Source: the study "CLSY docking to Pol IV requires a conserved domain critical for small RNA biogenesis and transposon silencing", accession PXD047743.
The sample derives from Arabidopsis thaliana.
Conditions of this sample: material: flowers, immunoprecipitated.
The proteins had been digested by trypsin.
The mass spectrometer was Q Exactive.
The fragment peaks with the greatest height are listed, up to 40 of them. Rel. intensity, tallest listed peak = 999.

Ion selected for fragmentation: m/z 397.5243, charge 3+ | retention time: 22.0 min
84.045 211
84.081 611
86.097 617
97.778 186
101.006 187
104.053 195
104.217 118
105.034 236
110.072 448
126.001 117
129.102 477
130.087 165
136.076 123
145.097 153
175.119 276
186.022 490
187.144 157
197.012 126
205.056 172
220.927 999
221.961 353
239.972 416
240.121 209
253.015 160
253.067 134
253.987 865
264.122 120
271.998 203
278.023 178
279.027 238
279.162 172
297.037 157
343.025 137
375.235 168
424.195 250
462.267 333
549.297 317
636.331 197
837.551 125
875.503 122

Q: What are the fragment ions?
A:
- 175.119: y1 +R
- 375.235: y3 +SL
- 462.267: y4 +S
- 549.297: y5 +S
- 636.331: y6 +S
- 424.195: b4
- 145.097: a2
- 86.097: imm. L/I
- 104.053: imm. M
- 110.072: imm. H

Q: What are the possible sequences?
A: TAHNMSSSSLR, 99%

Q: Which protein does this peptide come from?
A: Vacuolar cation/proton exchanger 1 (CAX1, Q39253), residues 33 to 43; it is shared, with other genes numbering 3.

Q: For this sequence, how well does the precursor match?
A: The expected m/z is 397.5243, making the error +0.1 ppm.

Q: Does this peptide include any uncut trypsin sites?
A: None.

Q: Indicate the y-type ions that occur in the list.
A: y1, y3, y4, y5 and y6.